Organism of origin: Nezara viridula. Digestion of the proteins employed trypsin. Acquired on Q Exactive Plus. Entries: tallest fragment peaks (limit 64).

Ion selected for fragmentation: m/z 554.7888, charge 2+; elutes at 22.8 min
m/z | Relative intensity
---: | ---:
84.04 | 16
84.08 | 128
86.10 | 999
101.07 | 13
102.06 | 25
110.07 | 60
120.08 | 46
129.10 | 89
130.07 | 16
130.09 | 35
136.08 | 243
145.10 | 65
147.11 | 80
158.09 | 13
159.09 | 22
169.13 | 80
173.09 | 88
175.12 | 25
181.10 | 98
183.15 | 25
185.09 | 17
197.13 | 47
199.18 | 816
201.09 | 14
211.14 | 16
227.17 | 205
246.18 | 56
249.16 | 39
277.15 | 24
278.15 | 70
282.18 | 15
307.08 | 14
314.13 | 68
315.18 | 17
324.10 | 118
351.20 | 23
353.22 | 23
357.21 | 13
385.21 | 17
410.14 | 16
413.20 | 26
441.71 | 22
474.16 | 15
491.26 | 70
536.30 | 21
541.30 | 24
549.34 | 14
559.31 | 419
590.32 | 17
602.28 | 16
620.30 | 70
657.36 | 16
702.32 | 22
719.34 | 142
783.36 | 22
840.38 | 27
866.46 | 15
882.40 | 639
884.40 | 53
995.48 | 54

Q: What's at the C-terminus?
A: It is lysine (K).

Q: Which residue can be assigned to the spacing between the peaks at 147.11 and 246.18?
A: Taking the difference yields 99.07, in agreement with valine (V), residue mass 99.07.

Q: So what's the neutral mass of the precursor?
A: Applying (m/z − 1.00728) × 2 yields 1107.563 Da.

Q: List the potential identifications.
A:
* IIYC(cam)PSEVK (very strong)

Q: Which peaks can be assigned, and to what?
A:
- y1, 147.11
- y2, 246.18
- y5, 559.31
- y6, 719.34
- y7, 882.40
- y7(2+), 441.71
- y8, 995.48
- b2, 227.17
- y1-18, 129.10
- y1-17, 130.09
- y3-18, 357.21
- y5-18, 541.30
- y6-17, 702.32
- a2, 199.18
- int. PS, 185.09
- int. IY-28, 249.16
- int. IY, 277.15
- int. PSE, 314.13
- int. YC(cam), 324.10
- int. PSEV, 413.20
- int. C(cam)PSE, 474.16
- Imm-E-18, 84.04
- Imm-K-17, 84.08
- Imm-L/I, 86.10
- Imm-E, 102.06
- Imm-Y, 136.08

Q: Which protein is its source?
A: Uncharacterized protein (NEZAVI_LOCUS13578, A0A9P0HNH3), residues 59 to 67.

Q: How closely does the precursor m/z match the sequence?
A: m/z (calc) = 554.7890; error = -0.3 ppm.

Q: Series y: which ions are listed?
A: y1, y2, y5, y6, y7 and y8.